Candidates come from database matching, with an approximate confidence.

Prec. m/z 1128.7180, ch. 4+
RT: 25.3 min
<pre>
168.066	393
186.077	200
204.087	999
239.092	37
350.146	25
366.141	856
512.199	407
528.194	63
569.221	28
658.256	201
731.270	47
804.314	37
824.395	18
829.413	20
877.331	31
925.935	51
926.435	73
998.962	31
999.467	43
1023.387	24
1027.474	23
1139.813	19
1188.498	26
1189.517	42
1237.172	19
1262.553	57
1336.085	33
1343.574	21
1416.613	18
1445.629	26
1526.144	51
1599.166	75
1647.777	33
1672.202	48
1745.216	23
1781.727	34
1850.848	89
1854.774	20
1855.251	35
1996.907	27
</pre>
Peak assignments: nothing assigned
Call: unknown
Precursor neutral mass: 4510.843 Da

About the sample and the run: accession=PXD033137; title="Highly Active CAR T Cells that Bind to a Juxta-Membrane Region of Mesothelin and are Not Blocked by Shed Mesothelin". The sample was obtained from Homo sapiens. Sample details: extract: anti-MSLN affinity-purified shed MSLN, trypsin digest; fraction: pooled fractions. Digestion was done with trypsin. The instrument used was Orbitrap Fusion.